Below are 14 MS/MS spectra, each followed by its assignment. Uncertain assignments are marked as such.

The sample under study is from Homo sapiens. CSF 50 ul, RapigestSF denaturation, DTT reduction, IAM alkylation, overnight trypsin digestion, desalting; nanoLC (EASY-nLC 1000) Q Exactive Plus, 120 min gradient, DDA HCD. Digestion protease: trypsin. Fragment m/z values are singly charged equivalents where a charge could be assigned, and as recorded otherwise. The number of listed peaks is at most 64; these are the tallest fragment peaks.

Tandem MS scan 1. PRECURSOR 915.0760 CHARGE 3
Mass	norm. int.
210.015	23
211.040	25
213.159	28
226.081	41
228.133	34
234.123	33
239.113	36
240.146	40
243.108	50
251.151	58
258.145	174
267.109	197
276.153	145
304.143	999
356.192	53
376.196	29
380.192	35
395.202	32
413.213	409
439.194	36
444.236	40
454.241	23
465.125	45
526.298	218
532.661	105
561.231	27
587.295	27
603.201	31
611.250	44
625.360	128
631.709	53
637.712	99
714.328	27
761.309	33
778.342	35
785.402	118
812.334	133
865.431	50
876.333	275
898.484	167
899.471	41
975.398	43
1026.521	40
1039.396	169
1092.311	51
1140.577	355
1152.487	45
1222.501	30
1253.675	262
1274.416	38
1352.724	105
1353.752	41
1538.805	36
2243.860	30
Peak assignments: {"213.16": "int(VL)", "228.13": "int(LN)", "239.11": "int(HE-CO)", "240.15": "b2-CH4SO", "243.11": "int(NQ)", "251.15": "int(LH)", "258.15": "y2-H2O", "267.11": "int(HE)", "276.15": "y2", "304.14": "b2", "356.19": "int(LNQ)", "380.19": "int(LHE)", "395.20": "y3-H2O", "413.21": "y3", "465.13": "b7++", "526.30": "y4", "561.23": "b4", "603.20": "b9++", "625.36": "y5", "637.71": "b10-H2O++", "761.31": "b6", "785.40": "y6", "898.48": "y7", "899.47": "y15-NH3++", "1026.52": "y8", "1092.31": "b8", "1140.58": "y9", "1253.68": "y10", "1274.42": "b10-H2O", "1352.72": "y11", "1538.81": "y13"}
Best match: RM(+15.99)PC(+57.02)AEDYLSVVLNQLC(+57.02)VLHEK with an iron(III) ion in place of three protons (+52.911 Da); the site is not settled
Chance of being right: 0.85
Runners-up: RMP(+15.99)C(+57.02)AEDYLSVVLNQLC(+57.02)VLHEK plus an iron(III) ion in place of three protons (+52.911 Da), site not determined, 0.05
Localization is not certain.
Protein's organism: Homo sapiens

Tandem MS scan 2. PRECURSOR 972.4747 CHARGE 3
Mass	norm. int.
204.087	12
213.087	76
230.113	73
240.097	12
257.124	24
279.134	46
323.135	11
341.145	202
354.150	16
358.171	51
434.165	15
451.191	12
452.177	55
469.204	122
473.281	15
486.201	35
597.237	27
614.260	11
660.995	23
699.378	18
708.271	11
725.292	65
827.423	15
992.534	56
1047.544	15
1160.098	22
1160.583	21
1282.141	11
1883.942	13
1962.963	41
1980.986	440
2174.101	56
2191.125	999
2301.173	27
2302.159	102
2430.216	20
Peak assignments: {"213.09": "int(PD)", "240.10": "int(Q(-17.03)Q)", "452.18": "int(PDQ(-17.03)Q)", "473.28": "y4", "486.20": "b4", "597.24": "b5", "699.38": "y6", "708.27": "b6-NH3", "725.29": "b6", "827.42": "y14++", "992.53": "y8", "1047.54": "y18++", "1160.10": "y20++", "1160.58": "y10-H2O", "1883.94": "y16", "1962.96": "y17-H2O", "1980.99": "y17", "2174.10": "y19-NH3", "2191.13": "y19", "2301.17": "y20-H2O", "2302.16": "y20-NH3", "2430.22": "y21"}
Best match: C(+57.02)LPDQ(-17.03)QPIPTETFQVADRHPEVAQR
Chance of being right: 0.30
Runners-up: C(+57.02)LPDQQ(-17.03)PIPTETFQVADRHPEVAQR, 0.10
Localization is not certain.

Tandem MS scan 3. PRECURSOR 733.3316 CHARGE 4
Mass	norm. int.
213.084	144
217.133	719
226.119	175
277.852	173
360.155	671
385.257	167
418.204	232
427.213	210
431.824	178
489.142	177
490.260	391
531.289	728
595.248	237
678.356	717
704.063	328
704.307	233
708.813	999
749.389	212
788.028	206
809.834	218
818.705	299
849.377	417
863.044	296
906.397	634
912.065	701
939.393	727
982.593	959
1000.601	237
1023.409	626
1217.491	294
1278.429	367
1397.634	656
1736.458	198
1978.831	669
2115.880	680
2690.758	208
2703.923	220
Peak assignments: {"360.16": "int(PFD)", "490.26": "y5", "809.83": "y15++", "863.04": "y25+++", "912.07": "y26+++", "939.39": "y18++", "1023.41": "y10", "1217.49": "y11", "1978.83": "y19", "2115.88": "y20"}
Best match: VPFDAATLHTSTAMAAQH(+57.02)GMDDDGTGQK
Chance of being right: 0.35

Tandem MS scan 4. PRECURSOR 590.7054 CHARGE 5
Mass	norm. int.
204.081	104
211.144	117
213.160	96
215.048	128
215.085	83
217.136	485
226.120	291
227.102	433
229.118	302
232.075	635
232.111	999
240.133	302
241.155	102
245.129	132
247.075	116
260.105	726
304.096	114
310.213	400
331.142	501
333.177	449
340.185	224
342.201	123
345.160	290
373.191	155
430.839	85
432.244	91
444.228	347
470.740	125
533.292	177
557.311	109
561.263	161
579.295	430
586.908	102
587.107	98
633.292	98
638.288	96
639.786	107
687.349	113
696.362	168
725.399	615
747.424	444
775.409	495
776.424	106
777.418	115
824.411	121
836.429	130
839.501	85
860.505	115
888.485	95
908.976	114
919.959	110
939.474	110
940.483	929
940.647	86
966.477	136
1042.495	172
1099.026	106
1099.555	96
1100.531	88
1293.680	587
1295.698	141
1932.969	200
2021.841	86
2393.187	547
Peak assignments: {"310.21": "int(VLP)", "331.14": "int(AC(+57.02)V)", "333.18": "y3", "345.16": "b3", "373.19": "int(C(+57.02)VL)", "432.24": "y4", "444.23": "b4", "470.74": "y8++", "533.29": "y5", "557.31": "b5", "587.11": "parent-H2O^5", "696.36": "y6", "940.48": "y8", "1042.50": "y18++", "1099.03": "y19++", "1293.68": "y11", "2393.19": "y21"}
Best match: IAC(+57.02)VLPVLMDGIQSHPQKPFYTVGEK, carrying a sodium ion in place of a proton (+21.982 Da) at an undetermined site
Chance of being right: 0.40

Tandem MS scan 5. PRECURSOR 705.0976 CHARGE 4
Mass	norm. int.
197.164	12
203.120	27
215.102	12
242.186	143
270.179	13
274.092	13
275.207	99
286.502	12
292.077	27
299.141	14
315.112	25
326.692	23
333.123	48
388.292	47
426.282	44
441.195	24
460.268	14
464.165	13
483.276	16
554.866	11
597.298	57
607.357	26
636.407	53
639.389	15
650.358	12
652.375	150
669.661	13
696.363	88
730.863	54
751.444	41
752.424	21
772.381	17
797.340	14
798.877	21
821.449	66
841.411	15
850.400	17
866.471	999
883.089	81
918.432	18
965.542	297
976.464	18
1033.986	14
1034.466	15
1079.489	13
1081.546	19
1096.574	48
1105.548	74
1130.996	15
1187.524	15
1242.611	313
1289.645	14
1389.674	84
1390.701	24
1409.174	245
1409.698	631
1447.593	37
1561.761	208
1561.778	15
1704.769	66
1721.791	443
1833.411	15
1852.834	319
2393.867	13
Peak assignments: nothing assigned
Best match: unidentified

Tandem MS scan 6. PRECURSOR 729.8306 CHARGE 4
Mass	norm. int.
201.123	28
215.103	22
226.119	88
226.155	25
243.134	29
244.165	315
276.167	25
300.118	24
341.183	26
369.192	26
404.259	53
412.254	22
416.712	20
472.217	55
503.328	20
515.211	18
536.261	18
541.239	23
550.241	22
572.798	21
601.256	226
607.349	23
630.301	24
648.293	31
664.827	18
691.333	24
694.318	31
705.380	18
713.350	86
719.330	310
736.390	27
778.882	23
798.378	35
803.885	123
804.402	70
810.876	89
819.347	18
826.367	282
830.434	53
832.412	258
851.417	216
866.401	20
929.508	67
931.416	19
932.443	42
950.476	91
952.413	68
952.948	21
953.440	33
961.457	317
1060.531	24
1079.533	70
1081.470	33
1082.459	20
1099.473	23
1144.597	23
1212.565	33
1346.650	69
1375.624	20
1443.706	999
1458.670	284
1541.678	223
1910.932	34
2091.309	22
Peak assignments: {"201.12": "int(SL)", "226.12": "int(PQ)", "276.17": "y2", "300.12": "int(PSD)", "404.26": "y3", "472.22": "b4", "503.33": "y4", "515.21": "int(PSDSQ)", "541.24": "b9-H2O++", "550.24": "b9++", "572.80": "y10-H3PO4++", "601.26": "b5", "798.38": "a7", "803.89": "y14-H3PO4++", "826.37": "b7", "830.43": "y7-H3PO4", "929.51": "y8-H3PO4", "952.95": "y16++", "1081.47": "b9-H2O", "1082.46": "b9-NH3", "1099.47": "b9", "1144.60": "y10-H3PO4", "1212.57": "b10", "1346.65": "y12-H3PO4", "1375.62": "b11", "1443.71": "y13-H3PO4", "1541.68": "y13"}
Best match: ERADEPQWSLYPSDSQVS(+79.97)EEVKTR
Chance of being right: 0.90
Modified residues: phosphorylation on S18; Formula: C121H187N34O48P; Precursor mass error: -1.4 ppm; Backbone bonds with an ion: 10 of 23; Protein's organism: Homo sapiens

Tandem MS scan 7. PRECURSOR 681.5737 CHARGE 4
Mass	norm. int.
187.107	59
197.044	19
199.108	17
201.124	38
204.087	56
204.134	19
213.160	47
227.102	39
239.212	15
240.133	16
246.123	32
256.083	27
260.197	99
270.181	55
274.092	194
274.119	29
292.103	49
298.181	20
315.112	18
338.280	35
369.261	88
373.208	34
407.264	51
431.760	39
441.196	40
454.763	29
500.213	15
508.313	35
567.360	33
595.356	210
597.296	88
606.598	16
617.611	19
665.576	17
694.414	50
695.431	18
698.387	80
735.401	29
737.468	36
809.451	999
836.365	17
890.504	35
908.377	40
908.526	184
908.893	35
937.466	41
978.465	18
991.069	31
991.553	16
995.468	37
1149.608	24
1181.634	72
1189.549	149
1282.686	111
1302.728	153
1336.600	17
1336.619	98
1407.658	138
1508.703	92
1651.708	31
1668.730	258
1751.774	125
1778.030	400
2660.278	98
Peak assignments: {"199.11": "int(PE-CO)", "204.13": "y3++", "213.16": "b2", "227.10": "int(PE)", "260.20": "y2", "298.18": "b5++", "369.26": "b3", "407.26": "y3", "441.20": "int(PEVD)", "454.76": "b8++", "508.31": "y4", "567.36": "a5", "595.36": "b5", "665.58": "parent-CH4SO++++", "809.45": "b7", "890.50": "b8-H2O", "908.53": "b8", "991.55": "b9-CH4SO", "995.47": "y8", "1189.55": "y9", "1336.62": "y10", "1407.66": "y11", "1508.70": "y12", "1651.71": "y13-NH3", "1668.73": "y13", "1751.77": "y14-CH4SO"}
Best match: LVRPEVDVM(+15.99)C(+57.02)TAFH(+57.02)DNEETFLK
Chance of being right: 0.45
Runners-up: LVRPEVDVM(+15.99)C(+57.02)TAFHDNE(+57.02)ETFLK, 0.15; LVRPEVDVM(+15.99)C(+57.02)TAFHDNEE(+57.02)TFLK, 0.15
Localization is not certain.

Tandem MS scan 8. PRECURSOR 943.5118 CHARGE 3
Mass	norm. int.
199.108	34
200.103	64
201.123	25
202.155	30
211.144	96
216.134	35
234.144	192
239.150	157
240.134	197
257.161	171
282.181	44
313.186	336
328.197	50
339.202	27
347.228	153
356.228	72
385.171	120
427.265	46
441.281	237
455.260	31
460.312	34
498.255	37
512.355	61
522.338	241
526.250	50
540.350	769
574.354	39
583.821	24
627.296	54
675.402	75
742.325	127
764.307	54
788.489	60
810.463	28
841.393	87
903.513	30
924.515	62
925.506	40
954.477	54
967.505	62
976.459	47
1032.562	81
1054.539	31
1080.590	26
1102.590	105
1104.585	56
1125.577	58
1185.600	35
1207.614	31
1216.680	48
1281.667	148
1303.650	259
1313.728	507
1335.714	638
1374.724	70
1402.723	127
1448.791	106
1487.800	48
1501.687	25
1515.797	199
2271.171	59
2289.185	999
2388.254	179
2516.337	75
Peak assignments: nothing assigned
Best match: no confident match

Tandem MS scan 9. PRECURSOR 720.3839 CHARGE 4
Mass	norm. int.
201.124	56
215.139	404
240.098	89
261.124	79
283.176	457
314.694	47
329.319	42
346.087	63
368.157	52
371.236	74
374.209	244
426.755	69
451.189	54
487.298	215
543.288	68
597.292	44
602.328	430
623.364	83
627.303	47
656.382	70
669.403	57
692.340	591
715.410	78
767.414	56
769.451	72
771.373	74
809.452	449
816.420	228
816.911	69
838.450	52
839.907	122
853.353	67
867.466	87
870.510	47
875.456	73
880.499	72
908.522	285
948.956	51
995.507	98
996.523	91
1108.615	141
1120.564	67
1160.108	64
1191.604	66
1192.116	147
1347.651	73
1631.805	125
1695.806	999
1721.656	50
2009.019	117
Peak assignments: {"201.12": "int(TV)", "215.14": "b2", "261.12": "int(PY)", "283.18": "int(PGK)", "374.21": "y3", "426.76": "b8-H2O++", "487.30": "y4", "602.33": "y5", "669.40": "b13++", "715.41": "y6", "771.37": "y12++", "839.91": "y14-NH3++", "870.51": "b8", "880.50": "b16++", "1191.60": "y20++", "1192.12": "y20++ M+1", "1347.65": "y11", "1631.81": "y14-CH4SO", "1695.81": "y14", "2009.02": "y17"}
Best match: ITPGKPYILTVPGH(+57.02)LDEM(+15.99)QLDIQAR
Chance of being right: 0.35

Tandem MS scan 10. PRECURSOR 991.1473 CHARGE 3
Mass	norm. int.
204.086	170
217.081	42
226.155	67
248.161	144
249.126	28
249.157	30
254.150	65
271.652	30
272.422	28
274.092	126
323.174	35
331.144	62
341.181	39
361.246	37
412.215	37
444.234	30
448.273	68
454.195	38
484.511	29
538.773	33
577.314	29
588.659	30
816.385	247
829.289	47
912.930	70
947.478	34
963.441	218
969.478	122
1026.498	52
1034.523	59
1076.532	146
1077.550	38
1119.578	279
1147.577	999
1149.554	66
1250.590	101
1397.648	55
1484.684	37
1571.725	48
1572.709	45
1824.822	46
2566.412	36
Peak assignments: {"217.08": "int(SE)", "248.16": "y2", "249.13": "int(FT)", "254.15": "int(PGV)", "341.18": "int(PGVS)", "361.25": "y3", "448.27": "y4", "538.77": "b9++", "577.31": "y5", "816.39": "b7", "912.93": "y17++", "947.48": "y8", "963.44": "b8", "969.48": "b18++", "1034.52": "y9", "1076.53": "b9", "1119.58": "a10", "1147.58": "b10", "1149.55": "y10", "1250.59": "y11", "1397.65": "y12", "1484.68": "y13", "1571.73": "y14"}
Best match: (+27.99)-KLSENTDFLAPGVSSFTDSNQQESITK
Chance of being right: 0.50
Runners-up: KLS(+27.99)ENTDFLAPGVSSFTDSNQQESITK, 0.20; KLSENT(+27.99)DFLAPGVSSFTDSNQQESITK, 0.15
Localization is not certain.
Protein's organism: Homo sapiens

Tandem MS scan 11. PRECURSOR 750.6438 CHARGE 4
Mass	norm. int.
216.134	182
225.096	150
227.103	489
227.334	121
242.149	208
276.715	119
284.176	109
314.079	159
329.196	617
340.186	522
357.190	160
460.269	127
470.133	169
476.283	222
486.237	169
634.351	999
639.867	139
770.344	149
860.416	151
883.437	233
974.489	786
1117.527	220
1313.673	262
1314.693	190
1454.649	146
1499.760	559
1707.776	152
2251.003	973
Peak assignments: {"216.13": "int(SK)", "227.10": "int(PE)", "242.15": "int(LQ)", "329.20": "a2", "340.19": "int(PEL)", "357.19": "b2", "476.28": "y4", "486.24": "b3", "634.35": "y6", "860.42": "y8-NH3", "974.49": "y9", "1117.53": "b8", "1313.67": "y12"}
Best match: (+57.02)-IWETC(+57.02)KELLQLSKPELPQDGTSTLR
Chance of being right: 0.40

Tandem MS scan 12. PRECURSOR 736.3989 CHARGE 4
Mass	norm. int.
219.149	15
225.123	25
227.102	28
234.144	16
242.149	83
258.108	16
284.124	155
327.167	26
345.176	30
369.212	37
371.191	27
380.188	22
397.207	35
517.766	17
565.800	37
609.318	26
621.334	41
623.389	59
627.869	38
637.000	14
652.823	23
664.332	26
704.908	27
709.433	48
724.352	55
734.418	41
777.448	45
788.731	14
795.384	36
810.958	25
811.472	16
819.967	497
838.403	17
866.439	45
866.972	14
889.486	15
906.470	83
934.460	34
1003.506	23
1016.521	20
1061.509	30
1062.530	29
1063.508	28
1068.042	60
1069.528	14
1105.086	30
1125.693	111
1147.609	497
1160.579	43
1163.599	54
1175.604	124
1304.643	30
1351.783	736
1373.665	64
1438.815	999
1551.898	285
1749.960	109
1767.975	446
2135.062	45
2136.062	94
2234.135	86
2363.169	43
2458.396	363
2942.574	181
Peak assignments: {"225.12": "b2-NH3", "227.10": "int(PE)", "242.15": "b2", "258.11": "int(QE)", "371.19": "b3", "621.33": "b5", "627.87": "y10++", "652.82": "b12++", "709.43": "y6", "734.42": "b6", "810.96": "y14-H2O++", "819.97": "y14++", "1062.53": "b10", "1105.09": "y20++", "1125.69": "y9", "1147.61": "a11", "1175.60": "b11", "1304.64": "b12", "1351.78": "y11", "1373.67": "b13-H2O", "1438.82": "y12", "1551.90": "y13", "1749.96": "y15-H2O", "1767.98": "y15", "2234.14": "b20", "2942.57": "parent"}
Best match: LQELHLSSN(-17.03)GLESLSPEFLRPVPQLR
Chance of being right: 0.70

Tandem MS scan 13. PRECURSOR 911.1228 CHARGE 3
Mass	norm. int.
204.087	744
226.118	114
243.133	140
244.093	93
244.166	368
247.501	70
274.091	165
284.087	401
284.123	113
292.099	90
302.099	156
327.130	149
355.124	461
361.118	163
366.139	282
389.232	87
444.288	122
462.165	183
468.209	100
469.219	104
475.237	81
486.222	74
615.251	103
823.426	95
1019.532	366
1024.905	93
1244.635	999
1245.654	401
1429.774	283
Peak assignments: {"226.12": "int(PQ)", "243.13": "int(LE)", "244.09": "int(GDA)", "284.09": "b3-H2O", "302.10": "b3", "355.12": "b4-H2O", "361.12": "int(C(+57.02)EA)", "462.17": "int(TC(+57.02)EA)", "468.21": "b5-H2O", "486.22": "b5", "615.25": "b6", "1019.53": "y8", "1244.64": "y10", "1429.77": "y12"}
Best match: EGDALELTC(+57.02)EAIGKPQP(+15.99)VM(+15.99)VTWVR
Chance of being right: 0.30
Runners-up: EGDALELTC(+57.02)EAIGKPQPVM(+15.99)VTW(+15.99)VR, 0.10
Localization is not certain.

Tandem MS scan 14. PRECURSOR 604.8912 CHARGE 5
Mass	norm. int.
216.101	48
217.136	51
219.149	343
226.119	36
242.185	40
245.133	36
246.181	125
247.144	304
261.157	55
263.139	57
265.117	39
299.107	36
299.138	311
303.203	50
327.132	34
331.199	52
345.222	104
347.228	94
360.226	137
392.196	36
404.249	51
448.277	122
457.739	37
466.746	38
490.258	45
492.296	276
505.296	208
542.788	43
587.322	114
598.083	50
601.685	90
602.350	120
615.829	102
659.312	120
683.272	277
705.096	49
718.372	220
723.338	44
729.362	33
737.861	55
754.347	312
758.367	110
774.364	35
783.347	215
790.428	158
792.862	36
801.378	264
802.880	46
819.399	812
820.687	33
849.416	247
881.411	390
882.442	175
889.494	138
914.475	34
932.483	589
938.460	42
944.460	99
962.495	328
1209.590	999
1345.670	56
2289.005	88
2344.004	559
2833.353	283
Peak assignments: {"246.18": "y2", "347.23": "y3", "448.28": "y4", "615.83": "y10++", "737.86": "y12++", "790.43": "y7", "889.49": "y8", "944.46": "b7", "1345.67": "y11"}
Best match: WERPFEVKDTEEEDFH(+57.02)VDQVTTVK
Chance of being right: 0.30
Runners-up: WERPFEVKDTEEED(+57.02)FHVDQVTTVK, 0.05
Localization is not certain.